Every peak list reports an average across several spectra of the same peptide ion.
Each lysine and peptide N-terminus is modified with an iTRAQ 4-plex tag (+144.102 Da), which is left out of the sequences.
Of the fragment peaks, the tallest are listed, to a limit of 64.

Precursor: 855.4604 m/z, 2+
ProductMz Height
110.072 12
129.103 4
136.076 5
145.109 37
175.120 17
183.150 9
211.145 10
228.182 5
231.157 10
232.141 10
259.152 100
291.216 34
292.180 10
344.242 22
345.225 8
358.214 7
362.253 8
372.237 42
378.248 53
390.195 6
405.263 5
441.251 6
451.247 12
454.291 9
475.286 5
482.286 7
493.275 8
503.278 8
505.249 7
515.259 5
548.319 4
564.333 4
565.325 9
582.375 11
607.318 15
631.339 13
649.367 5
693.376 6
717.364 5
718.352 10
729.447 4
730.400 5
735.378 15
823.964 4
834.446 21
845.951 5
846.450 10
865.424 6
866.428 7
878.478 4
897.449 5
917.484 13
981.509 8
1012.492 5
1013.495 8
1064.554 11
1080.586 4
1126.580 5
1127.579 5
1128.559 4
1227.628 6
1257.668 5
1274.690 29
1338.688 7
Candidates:
* NIPLFM(ox)VQNDSK | 0.99
Intensity explained: 65%
Bonds covered: 10 of 11
From protein: Small ribosomal subunit protein eS12 (RPS12, O97249)
Residues: 80-91
Residues the ladder does not order: P3-L4
Fragment matches: 145.109 (intact tag); 183.150 (internal IP-CO); 211.145 (internal IP); 231.157 (a1); 259.152 (b1); 291.216 (y1); 344.242 (a2); 358.214 (internal PLF); 372.237 (b2); 378.248 (y2); 493.275 (y3); 505.249 (internal PLFM(ox)); 582.375 (b4); 607.318 (y4); 717.364 (y5-H2O); 718.352 (y5-NH3); 729.447 (b5); 735.378 (y5); 834.446 (y6); 846.450 (parent-H2O++); 917.484 (y7-CH4SO); 1064.554 (y8-CH4SO); 1128.559 (y8); 1274.690 (y10-CH4SO); 1338.688 (y10)

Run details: Organism(s): Plasmodium falciparum. Method used for fragmentation: HCD.